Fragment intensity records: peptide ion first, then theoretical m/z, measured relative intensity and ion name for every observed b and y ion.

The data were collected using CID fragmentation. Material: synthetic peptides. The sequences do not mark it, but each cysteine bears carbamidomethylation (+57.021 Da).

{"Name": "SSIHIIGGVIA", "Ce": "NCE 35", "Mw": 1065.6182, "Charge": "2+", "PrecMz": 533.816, "mz_values": [203.14, 302.21, 416.25, 425.21, 432.75, 489.29, 490.30, 642.42, 651.38, 708.40, 765.43, 864.49, 977.58], "intensity_values": [15, 2, 6, 2, 26, 100, 28, 1, 13, 2, 4, 97, 2], "label": ["y2", "y3", "y5", "b4", "b9++", "b10++", "y10++", "y7", "b6", "b7", "b8", "b9", "b10"]}

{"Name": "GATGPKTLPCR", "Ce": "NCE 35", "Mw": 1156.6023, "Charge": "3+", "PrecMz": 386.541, "mz_values": [129.07, 175.12, 216.60, 230.11, 256.64, 273.15, 307.17, 335.15, 363.71, 432.20, 436.24, 464.76, 512.28, 515.28, 613.33, 726.41], "intensity_values": [2, 2, 38, 1, 3, 2, 3, 3, 40, 100, 4, 7, 1, 20, 3, 6], "label": ["b2", "y1", "y3++", "b3", "b6++", "y4++", "b7++", "y2", "b8++", "y3", "y7++", "y8++", "b6", "y9++", "b7", "b8"]}

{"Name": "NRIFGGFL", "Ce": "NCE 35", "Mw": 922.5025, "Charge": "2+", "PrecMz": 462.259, "mz_values": [132.10, 271.15, 279.17, 336.19, 384.24, 393.21, 396.71, 531.30, 540.28, 588.33, 645.35, 653.37, 792.42], "intensity_values": [5, 15, 19, 5, 26, 29, 68, 42, 22, 9, 25, 16, 100], "label": ["y1", "b2", "y2", "y3", "b3", "y4", "b7++", "b4", "y5", "b5", "b6", "y6", "b7"]}

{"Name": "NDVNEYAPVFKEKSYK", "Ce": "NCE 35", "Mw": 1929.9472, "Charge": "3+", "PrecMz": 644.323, "mz_values": [230.08, 329.15, 443.19, 563.32, 572.23, 598.84, 680.37, 735.29, 744.89, 801.91, 851.45, 892.93, 903.38, 908.96], "intensity_values": [4, 11, 1, 5, 4, 10, 27, 1, 10, 100, 57, 3, 3, 7], "label": ["b2", "b3", "b4", "y9++", "b5", "y10++", "y11++", "b6", "y12++", "y13++", "y14++", "b15++", "b8", "y15++"]}

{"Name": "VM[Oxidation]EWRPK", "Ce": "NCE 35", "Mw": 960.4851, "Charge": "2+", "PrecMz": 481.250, "mz_values": [244.17, 247.11, 358.20, 359.67, 376.15, 400.27, 408.20, 431.72, 562.23, 586.35, 715.39, 718.33, 862.42], "intensity_values": [12, 20, 7, 3, 14, 36, 2, 71, 2, 45, 100, 22, 6], "label": ["y2", "b2", "y5++", "b5++", "b3", "y3", "b6++", "y6++", "b4", "y4", "y5", "b5", "y6"]}

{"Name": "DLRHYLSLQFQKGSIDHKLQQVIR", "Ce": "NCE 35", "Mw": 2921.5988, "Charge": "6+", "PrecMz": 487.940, "mz_values": [175.12, 229.12, 258.17, 261.64, 288.20, 295.82, 341.21, 343.17, 378.74, 379.56, 387.27, 399.72, 417.25, 425.23, 443.23, 446.26, 467.91, 499.77, 507.97, 510.61, 511.32, 515.33, 522.28, 529.62, 550.65, 558.63, 563.80, 568.83, 596.32, 599.68, 625.37, 634.67, 637.34, 642.36, 643.39, 668.89, 680.06, 685.34, 697.40, 701.37, 709.07, 746.76, 756.47, 760.75, 761.45, 765.41, 798.43, 837.44, 884.57, 885.46, 998.54], "intensity_values": [9, 4, 4, 7, 50, 2, 69, 24, 4, 11, 43, 26, 7, 4, 24, 6, 4, 31, 4, 13, 96, 46, 100, 7, 15, 15, 74, 19, 7, 67, 13, 44, 72, 19, 50, 7, 39, 20, 22, 7, 35, 2, 11, 4, 7, 2, 7, 4, 2, 4, 4], "label": ["y1", "b2", "y4++", "b4++", "y2", "b7+++", "y8+++", "b5++", "y6++", "y9+++", "y3", "b6++", "y10+++", "b10+++", "b7++", "y11+++", "b11+++", "b8++", "y13+++", "b12+++", "y8++", "y4", "b4", "b13+++", "y14+++", "b14+++", "b9++", "y9++", "b15+++", "y15+++", "y10++", "b16+++", "b10++", "y16+++", "y5", "y11++", "y17+++", "b5", "y12++", "b11++", "y18+++", "y19+++", "y6", "b19+++", "y13++", "b12++", "b6", "b14++", "y7", "b7", "b8"]}

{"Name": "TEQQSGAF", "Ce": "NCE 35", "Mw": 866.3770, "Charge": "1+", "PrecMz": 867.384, "mz_values": [359.16, 487.21, 509.24, 574.25, 631.27, 637.29, 702.31], "intensity_values": [4, 13, 8, 18, 12, 21, 100], "label": ["b3", "b4", "y5", "b5", "b6", "y6", "b7"]}

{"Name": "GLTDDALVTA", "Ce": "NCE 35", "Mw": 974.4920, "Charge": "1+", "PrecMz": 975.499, "mz_values": [502.21, 573.25, 686.34, 785.40, 886.45], "intensity_values": [3, 3, 25, 100, 52], "label": ["b5", "b6", "b7", "b8", "b9"]}

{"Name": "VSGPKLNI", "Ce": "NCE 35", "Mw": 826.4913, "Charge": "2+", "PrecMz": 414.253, "mz_values": [132.10, 187.11, 244.13, 246.14, 321.20, 341.18, 348.71, 359.23, 364.72, 469.28, 582.36, 584.38, 641.40, 696.40, 728.43], "intensity_values": [10, 41, 2, 7, 16, 3, 12, 2, 6, 2, 10, 9, 100, 45, 32], "label": ["y1", "b2", "b3", "y2", "y6++", "b4", "b7++", "y3", "y7++", "b5", "b6", "y5", "y6", "b7", "y7"]}

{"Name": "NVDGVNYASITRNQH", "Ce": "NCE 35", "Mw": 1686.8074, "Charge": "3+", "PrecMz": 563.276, "mz_values": [214.12, 545.28, 602.30, 680.34, 737.86], "intensity_values": [4, 2, 3, 5, 100], "label": ["b2", "y9++", "y10++", "y12++", "y13++"]}

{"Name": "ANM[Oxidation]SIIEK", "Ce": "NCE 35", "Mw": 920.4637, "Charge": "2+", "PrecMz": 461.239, "mz_values": [147.11, 186.09, 276.16, 333.12, 368.70, 389.24, 420.15, 425.72, 502.32, 533.24, 589.36, 646.32, 736.39, 775.37, 850.43], "intensity_values": [20, 24, 39, 24, 59, 63, 12, 56, 20, 10, 76, 17, 100, 27, 2], "label": ["y1", "b2", "y2", "b3", "y6++", "y3", "b4", "y7++", "y4", "b5", "y5", "b6", "y6", "b7", "y7"]}

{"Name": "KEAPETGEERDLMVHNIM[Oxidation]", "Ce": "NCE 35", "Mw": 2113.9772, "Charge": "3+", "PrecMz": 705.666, "mz_values": [258.14, 279.14, 329.18, 393.18, 530.24, 555.28, 564.27, 572.78, 621.78, 629.31, 637.30, 656.33, 678.33, 730.34, 743.85, 760.35, 780.86, 793.38, 842.39, 845.38, 861.91, 873.43, 893.91, 918.93, 929.43, 971.43, 975.47, 988.46, 993.95, 1459.67], "intensity_values": [3, 10, 6, 8, 29, 10, 2, 2, 11, 14, 29, 5, 29, 3, 8, 5, 17, 51, 17, 6, 68, 8, 76, 49, 97, 3, 40, 2, 100, 2], "label": ["b2", "y2", "b3", "y3", "y4", "b5", "b10++", "y9++", "b11++", "y5", "y10++", "b6", "b12++", "y12++", "b13++", "y6", "y13++", "b14++", "b8", "y14++", "b15++", "y7", "y15++", "b16++", "y16++", "b9", "b17++", "y8", "y17++", "y12"]}

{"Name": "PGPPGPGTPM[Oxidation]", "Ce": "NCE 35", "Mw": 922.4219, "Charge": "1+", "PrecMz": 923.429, "mz_values": [406.21, 518.23, 560.28, 575.25, 661.33, 672.30, 758.38, 769.35, 826.38], "intensity_values": [3, 5, 2, 6, 29, 11, 7, 100, 5], "label": ["b5", "y5", "b7", "y6", "b8", "y7", "b9", "y8", "y9"]}

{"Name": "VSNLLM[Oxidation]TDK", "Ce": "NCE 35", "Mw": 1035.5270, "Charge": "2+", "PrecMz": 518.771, "mz_values": [187.11, 262.14, 301.15, 363.19, 414.23, 425.72, 469.24, 510.22, 527.32, 623.31, 674.35, 736.39, 775.40, 850.43, 890.43, 937.47], "intensity_values": [11, 2, 11, 12, 23, 13, 9, 100, 4, 67, 7, 20, 2, 53, 5, 19], "label": ["b2", "y2", "b3", "y3", "b4", "y7++", "y8++", "y4", "b5", "y5", "b6", "y6", "b7", "y7", "b8", "y8"]}